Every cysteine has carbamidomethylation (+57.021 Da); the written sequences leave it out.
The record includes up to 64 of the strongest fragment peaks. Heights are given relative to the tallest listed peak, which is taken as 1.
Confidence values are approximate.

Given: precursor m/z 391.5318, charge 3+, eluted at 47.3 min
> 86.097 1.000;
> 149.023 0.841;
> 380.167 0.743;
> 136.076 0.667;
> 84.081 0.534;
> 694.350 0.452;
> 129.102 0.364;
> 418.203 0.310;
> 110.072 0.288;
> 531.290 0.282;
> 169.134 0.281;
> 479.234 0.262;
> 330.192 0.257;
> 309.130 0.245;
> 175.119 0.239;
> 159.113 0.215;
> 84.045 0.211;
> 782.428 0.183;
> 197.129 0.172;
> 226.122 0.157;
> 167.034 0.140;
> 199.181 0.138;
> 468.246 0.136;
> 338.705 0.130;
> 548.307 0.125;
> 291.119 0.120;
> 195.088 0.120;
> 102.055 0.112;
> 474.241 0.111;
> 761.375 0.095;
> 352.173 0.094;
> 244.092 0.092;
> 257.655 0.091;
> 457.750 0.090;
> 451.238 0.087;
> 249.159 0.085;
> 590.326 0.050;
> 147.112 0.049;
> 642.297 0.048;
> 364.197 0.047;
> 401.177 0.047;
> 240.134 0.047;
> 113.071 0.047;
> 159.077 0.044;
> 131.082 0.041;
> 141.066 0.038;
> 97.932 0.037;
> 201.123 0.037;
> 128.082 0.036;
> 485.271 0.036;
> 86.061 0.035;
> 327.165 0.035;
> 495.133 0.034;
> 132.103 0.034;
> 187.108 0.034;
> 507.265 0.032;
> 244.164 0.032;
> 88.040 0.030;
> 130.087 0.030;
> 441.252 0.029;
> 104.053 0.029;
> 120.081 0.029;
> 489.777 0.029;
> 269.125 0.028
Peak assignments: 84.045 = E-18 immonium | 86.097 = L/I immonium | 102.055 = E immonium | 110.072 = H immonium | 136.076 = Y immonium | 175.119 = y_1 | 195.088 = b_2 | 244.092 = internal NE | 291.119 = b_3-18 | 309.130 = b_3 | 352.173 = a_4 | 380.167 = b_4 | 401.177 = y_3-17 | 418.203 = y_3 | 451.238 = a_5 | 479.234 = b_5 | 531.290 = y_4 | 642.297 = b_6 | 694.350 = y_5
Proposed sequence: HGNAVYLNER, probability 99%
Mods: none
Monoisotopic mass: 1171.5734 Da
Precursor mass error: +0.1 ppm
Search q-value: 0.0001
Neutral mass: 1171.574 Da
Stretches of unproven order: H1-G2, N8-E9

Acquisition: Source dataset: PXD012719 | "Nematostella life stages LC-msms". Derived from Nematostella vectensis. Proteolytic enzyme: trypsin. Setup: Q Exactive, HCD.